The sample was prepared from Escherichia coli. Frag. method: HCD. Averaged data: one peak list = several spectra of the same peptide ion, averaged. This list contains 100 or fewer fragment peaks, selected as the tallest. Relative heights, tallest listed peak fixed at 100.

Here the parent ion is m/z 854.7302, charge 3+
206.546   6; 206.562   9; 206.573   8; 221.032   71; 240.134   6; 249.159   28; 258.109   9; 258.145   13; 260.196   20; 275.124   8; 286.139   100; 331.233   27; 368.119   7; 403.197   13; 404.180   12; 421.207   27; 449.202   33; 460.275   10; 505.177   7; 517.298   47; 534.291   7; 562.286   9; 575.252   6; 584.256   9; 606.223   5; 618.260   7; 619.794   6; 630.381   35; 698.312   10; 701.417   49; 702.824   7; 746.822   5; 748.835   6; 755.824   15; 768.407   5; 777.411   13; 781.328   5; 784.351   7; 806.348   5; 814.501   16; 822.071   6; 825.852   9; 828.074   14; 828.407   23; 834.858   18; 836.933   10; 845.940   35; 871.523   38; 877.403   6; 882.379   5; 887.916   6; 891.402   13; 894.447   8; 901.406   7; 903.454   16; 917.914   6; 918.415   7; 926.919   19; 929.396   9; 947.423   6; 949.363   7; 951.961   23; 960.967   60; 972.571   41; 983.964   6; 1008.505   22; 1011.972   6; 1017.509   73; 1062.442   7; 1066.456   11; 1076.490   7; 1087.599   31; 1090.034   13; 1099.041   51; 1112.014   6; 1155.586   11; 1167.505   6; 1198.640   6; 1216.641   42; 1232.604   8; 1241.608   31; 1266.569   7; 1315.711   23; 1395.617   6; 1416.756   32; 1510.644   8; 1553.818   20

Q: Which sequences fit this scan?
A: {"GDLYIDDHHT[+79.9663]VEDTGLALGEALK": "99%"}

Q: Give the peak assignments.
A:
260.196  y2
331.233  y3
460.275  y4
517.298  y5
630.381  y6
701.417  y7
814.501  y8
871.523  y9
972.571  y10
1087.599  y11
1216.641  y12
1315.711  y13
286.139  b3
449.202  b4
562.286  b5
929.396  b8
1066.456  b9
1198.640  y12-H2O
768.407  y15-H3PO4++
836.933  y16-H3PO4++
877.403  y16-NH3++
894.447  y17-H3PO4++
951.961  y18-H3PO4++
1008.505  y19-H3PO4++
1090.034  y20-H3PO4++
575.252  b10-H3PO4++
746.822  b13-H3PO4++
825.852  b15-H3PO4++
917.914  b17-H3PO4++
258.145  a3
421.207  a4
534.291  a5
901.406  a8
822.071  precursor-H3PO4+++
258.109  internal-GEA
275.124  internal-HH
368.119  internal-DDH
505.177  internal-DDHH
918.415  b17-H3PO4++ M+1

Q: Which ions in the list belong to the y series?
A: y2, y3, y4, y5, y6, y7, y8, y9, y10, y11, y12 and y13.

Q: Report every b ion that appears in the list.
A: b3, b4, b5, b8 and b9.

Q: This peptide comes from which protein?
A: Histidine biosynthesis bifunctional protein HisB (hisB, P06987), residues 222 to 244.